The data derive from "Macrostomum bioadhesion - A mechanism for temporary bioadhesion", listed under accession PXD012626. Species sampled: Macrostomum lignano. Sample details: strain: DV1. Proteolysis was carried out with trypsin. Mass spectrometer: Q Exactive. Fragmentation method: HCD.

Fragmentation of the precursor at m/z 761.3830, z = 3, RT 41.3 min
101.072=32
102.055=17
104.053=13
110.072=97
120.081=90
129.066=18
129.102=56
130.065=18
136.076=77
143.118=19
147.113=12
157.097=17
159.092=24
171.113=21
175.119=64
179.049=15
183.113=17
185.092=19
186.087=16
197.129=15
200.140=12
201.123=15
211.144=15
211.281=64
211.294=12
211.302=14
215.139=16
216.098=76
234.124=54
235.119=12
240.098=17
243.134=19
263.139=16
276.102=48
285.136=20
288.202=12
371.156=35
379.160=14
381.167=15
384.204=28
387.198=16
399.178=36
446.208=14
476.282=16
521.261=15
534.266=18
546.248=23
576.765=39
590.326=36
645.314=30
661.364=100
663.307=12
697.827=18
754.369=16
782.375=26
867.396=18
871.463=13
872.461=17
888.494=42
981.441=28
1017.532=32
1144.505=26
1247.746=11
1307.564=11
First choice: NFHFVHPSADLEQVANSTIR (high, 99%)
Chemical formula: C101H152N30O31
Calculated mass: 2281.1240 Da
Precursor error: +1.4 ppm
Share of listed intensity explained: 58%
Bonds covered: 12 of 19
Peak labels: 101.07 (imm Q) | 102.06 (imm E) | 110.07 (imm H) | 120.08 (imm F) | 143.12 (int. VA-CO) | 157.10 (int. PS-CO) | 171.11 (int. VA) | 175.12 (y1) | 185.09 (int. PS) | 186.09 (int. AN) | 197.13 (int. TI-H2O) | 215.14 (int. TI) | 234.12 (a2) | 235.12 (int. HP) | 243.13 (int. LE) | 285.14 (int. FH) | 288.20 (y2) | 371.16 (int. PSAD) | 381.17 (b3-H2O) | 384.20 (int. HFV) | 399.18 (b3) | 476.28 (y4) | 521.26 (int. HFVH) | 546.25 (b4) | 576.77 (b10++) | 590.33 (y5) | 645.31 (b5) | 661.36 (y6) | 697.83 (b12++) | 782.38 (b6) | 871.46 (y8-NH3) | 888.49 (y8) | 1017.53 (y9)